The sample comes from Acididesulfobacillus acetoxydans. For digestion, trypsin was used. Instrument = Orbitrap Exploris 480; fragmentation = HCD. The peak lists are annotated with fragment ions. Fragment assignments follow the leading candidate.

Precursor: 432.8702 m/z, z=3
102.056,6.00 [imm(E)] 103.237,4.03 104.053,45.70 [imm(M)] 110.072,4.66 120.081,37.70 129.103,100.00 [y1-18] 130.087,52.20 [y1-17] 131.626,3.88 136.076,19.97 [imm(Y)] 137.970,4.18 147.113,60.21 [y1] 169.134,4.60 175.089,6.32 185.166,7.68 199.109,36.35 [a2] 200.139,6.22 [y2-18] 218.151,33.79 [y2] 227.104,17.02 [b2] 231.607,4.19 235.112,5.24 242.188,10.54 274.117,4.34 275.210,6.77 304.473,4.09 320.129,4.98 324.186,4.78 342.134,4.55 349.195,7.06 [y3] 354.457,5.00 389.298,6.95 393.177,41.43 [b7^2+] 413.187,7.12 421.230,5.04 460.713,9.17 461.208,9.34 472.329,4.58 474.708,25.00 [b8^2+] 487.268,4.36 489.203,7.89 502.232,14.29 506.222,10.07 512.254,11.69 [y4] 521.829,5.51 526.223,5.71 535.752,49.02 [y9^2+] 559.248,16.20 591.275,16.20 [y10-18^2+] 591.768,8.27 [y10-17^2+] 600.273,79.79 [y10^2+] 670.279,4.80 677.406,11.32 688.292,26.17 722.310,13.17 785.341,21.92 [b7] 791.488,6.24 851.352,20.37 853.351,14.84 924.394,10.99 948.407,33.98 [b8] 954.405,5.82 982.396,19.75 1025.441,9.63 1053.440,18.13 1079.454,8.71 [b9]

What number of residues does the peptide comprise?
11 residues in total.

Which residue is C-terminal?
K, lysine.

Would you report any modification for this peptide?
No reportable modification.

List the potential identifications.
PESERADYMAK, probability 99%

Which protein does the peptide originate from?
Sulfate adenylyltransferase (sat, A0A8S0WL52), residues 19 to 29.

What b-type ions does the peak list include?
b2, b7, b8 and b9.

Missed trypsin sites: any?
1 missed: after R5.